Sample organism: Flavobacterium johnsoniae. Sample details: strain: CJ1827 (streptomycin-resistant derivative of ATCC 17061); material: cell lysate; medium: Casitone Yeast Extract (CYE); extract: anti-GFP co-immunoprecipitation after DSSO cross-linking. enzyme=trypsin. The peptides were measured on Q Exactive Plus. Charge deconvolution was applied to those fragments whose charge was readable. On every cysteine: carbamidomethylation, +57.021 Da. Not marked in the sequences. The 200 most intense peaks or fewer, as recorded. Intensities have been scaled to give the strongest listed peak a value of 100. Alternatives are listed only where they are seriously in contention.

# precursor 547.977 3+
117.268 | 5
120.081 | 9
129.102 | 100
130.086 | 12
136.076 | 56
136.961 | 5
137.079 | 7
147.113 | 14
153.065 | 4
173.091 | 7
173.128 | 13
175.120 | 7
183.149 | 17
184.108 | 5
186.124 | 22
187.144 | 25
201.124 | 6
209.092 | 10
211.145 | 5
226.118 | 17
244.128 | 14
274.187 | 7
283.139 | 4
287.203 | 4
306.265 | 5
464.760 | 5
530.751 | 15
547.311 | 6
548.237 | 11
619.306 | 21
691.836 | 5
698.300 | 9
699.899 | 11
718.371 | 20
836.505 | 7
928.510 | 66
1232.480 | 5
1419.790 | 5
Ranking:
* DKTAIGKPLVSEEVR [near certain]
Mods: none
Chemical formula: C71H124N20O24
Share of listed intensity explained: 31%
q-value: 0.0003
Protein: Pimeloyl-ACP methyl ester carboxylesterase (SAMN05444388_10436, A0A1M5M5C2)
Measured neutral mass: 1640.909 Da
Ion assignments:
* 173.091 = b3²⁺
* 175.120 = y1
* 226.118 = b2-H2O
* 244.128 = b2
* 274.187 = y2
* 464.760 = y8²⁺
* 619.306 = y5
* 699.899 = y13²⁺
* 718.371 = y6
* 928.510 = y8